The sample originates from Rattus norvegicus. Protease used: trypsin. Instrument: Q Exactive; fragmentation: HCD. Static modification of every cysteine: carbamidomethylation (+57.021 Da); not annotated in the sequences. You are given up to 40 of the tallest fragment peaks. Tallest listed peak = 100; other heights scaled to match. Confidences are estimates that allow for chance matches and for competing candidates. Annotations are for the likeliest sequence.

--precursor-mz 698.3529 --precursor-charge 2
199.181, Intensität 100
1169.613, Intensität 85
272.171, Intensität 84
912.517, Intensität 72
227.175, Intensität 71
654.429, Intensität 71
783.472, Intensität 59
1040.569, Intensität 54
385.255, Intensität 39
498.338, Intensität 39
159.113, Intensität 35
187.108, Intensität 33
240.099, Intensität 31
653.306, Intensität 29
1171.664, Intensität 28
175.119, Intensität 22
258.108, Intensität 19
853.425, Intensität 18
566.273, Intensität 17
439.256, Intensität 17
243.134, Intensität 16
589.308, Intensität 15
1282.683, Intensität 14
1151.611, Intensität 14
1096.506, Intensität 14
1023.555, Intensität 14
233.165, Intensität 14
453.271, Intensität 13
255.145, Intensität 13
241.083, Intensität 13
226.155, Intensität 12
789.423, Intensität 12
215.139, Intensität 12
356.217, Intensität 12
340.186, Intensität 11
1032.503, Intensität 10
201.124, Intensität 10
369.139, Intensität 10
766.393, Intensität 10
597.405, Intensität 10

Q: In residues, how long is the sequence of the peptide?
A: Number of residues: 12.

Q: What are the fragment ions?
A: 175.119 -> y(1) | 566.273 -> y(4) | 653.306 -> y(5) | 766.393 -> y(6) | 853.425 -> y(7) | 1096.506 -> y(9) | 187.108 -> b(2) | 589.308 -> y(5)-CH4SO | 789.423 -> y(7)-CH4SO | 159.113 -> a(2)

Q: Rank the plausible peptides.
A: SVLDQSISPFM(ox)R, 99%
Apparently also in the isolation window: ILEQEEGVLLPR (2+), giving 227.175 -> b(2) | 272.171 -> y(2) | 356.217 -> b(3) | 385.255 -> y(3) | 498.338 -> y(4) | 597.405 -> y(5) | 654.429 -> y(6) | 783.472 -> y(7) | 912.517 -> y(8) | 1040.569 -> y(9) | 1169.613 -> y(10)